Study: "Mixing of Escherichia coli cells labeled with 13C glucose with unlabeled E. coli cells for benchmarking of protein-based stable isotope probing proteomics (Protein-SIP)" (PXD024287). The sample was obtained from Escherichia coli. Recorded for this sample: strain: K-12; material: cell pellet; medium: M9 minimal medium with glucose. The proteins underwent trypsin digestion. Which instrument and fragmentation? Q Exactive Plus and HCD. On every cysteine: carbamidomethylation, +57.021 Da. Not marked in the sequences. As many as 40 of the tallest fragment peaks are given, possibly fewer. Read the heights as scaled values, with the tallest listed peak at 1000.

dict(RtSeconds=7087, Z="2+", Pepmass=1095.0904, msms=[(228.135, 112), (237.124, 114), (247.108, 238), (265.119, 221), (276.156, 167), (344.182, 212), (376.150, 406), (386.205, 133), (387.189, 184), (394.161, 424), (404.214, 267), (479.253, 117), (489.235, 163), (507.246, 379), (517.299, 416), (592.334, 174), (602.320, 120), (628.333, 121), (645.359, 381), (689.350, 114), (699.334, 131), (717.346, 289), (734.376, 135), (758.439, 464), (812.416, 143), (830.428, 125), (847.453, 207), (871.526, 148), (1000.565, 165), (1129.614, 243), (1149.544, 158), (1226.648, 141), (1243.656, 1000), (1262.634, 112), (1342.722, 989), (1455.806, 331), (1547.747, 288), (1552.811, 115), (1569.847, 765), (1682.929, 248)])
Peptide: YTELLNLVNEEILQLQEK
Estimated confidence: 99%
Chemical formula: C98H161N23O33
Mass error: +1.6 ppm
Intensity explained: 88%
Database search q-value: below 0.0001
From protein: Cell division protein FtsA (ftsA, P0ABH2)
Protein positions: 301-318
Residues whose order the peaks leave open: Y1-T2, E17-K18
Peaks accounted for: internal-LN 228.135 | a2 237.124 | b2-H2O 247.108 | b2 265.119 | y2 276.156 | internal-TEL 344.182 | b3-H2O 376.150 | y3-H2O 386.205 | y3-NH3 387.189 | b3 394.161 | y3 404.214 | a4 479.253 | b4-H2O 489.235 | b4 507.246 | y4 517.299 | b5-H2O 602.320 | y5-NH3 628.333 | y5 645.359 | b6-NH3 717.346 | b6 734.376 | y6 758.439 | b7-NH3 830.428 | b7 847.453 | y7 871.526 | y8 1000.565 | y9 1129.614 | y10 1243.656 | y11 1342.722 | y12 1455.806 | y13-NH3 1552.811 | y13 1569.847 | y14 1682.929